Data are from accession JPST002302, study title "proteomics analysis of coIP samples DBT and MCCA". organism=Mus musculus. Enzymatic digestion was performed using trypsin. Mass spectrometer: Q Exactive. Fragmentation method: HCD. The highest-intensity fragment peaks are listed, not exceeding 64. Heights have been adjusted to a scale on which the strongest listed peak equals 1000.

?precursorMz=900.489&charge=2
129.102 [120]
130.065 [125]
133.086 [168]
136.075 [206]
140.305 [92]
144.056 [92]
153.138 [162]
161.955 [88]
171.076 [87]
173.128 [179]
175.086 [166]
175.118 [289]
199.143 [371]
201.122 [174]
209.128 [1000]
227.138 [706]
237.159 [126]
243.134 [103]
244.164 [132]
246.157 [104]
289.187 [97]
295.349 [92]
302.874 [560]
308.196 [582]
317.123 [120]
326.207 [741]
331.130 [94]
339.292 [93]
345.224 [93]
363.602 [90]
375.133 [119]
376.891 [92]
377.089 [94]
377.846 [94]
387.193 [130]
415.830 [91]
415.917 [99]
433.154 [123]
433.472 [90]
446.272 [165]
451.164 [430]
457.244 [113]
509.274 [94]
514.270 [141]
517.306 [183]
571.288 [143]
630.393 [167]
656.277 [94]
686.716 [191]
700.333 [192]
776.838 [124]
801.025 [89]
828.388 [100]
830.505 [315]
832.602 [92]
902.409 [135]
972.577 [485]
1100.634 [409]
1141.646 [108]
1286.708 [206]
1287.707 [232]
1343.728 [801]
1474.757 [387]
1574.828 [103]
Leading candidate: [Delta:H(2)C(2)]-ISVMGGEQAATVLATVAR
ID confidence: 0.90
Monoisotopic mass: 1798.9611 Da | Bond coverage: 14 of 17 | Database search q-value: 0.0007 | Residues whose order the peaks leave open: I1-S2, T11-V12
Assigned peaks:
| m/z | ion |
|---|---|
| 173.128 | int TV-CO |
| 175.118 | y1 |
| 199.143 | a2 |
| 201.122 | int TV |
| 209.128 | b2-H2O |
| 227.138 | b2 |
| 246.157 | y2 |
| 308.196 | b3-H2O |
| 326.207 | b3 |
| 345.224 | y3 |
| 375.133 | int MGGE |
| 446.272 | y4 |
| 457.244 | b4 |
| 514.270 | b5 |
| 517.306 | y5 |
| 571.288 | b6 |
| 630.393 | y6 |
| 700.333 | b7 |
| 828.388 | b8 |
| 830.505 | y8 |
| 972.577 | y10 |
| 1100.634 | y11 |
| 1286.708 | y13 |
| 1287.707 | y13+i |
| 1343.728 | y14 |
| 1474.757 | y15 |